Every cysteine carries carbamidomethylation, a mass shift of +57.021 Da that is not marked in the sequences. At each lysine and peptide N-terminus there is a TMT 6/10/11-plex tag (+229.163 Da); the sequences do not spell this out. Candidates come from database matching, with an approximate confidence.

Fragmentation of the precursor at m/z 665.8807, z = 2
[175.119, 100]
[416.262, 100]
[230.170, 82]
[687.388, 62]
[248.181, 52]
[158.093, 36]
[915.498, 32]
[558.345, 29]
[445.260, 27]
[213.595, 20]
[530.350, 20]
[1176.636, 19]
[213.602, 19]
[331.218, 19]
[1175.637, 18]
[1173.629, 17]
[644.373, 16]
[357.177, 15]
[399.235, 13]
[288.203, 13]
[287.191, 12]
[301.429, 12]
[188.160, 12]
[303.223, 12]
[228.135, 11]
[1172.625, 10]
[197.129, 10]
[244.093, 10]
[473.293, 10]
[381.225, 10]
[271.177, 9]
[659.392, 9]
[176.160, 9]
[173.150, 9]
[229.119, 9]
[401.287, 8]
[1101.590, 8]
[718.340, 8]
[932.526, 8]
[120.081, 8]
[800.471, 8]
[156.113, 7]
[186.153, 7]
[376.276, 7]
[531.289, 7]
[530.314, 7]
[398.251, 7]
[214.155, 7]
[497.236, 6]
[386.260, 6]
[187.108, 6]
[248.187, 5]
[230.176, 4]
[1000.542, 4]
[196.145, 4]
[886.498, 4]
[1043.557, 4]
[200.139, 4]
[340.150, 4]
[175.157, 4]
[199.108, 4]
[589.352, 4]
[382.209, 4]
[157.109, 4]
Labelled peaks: y1 (175.119); y2 (288.203); y3 (416.262); y4 (531.289); y5 (644.373); y7 (886.498); y8 (1000.542); b1 (331.218); b2 (445.260); b3 (558.345); b4 (687.388); b5 (800.471); b6 (915.498); b7 (1043.557); y1-H2O (157.109); y1-NH3 (158.093); y2-NH3 (271.177); y3-H2O (398.251); y3-NH3 (399.235); a1 (303.223); a3 (530.350); a4 (659.392); internal NL-CO (200.139); internal NL (228.135); internal ID (229.119); internal DQ (244.093); internal NLE (357.177); intact tag (230.170)
Shortlist:
#1 TNLEIDQLR (firm, 99%)
Molecular formula: C54[13C]4H100N15[15N]O19
Precursor mass error: +1.0 ppm
Intensity explained: 64%
Backbone bonds with an ion: 8 of 8
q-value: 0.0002
Residues whose order the peaks leave open: none

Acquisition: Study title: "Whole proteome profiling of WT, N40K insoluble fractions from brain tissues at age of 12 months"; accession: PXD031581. The sample was obtained from Mus musculus. Sample details: run type: fraction series; material: hippocampus; time: 12 months of age; extract: RIPA-insoluble fraction (8 M urea, 2% SDS); tmt mix: wild type and N40K transgenic; fraction: 36. Digestion of the proteins employed trypsin. Fragmentation by HCD; spectra measured on Q Exactive HF.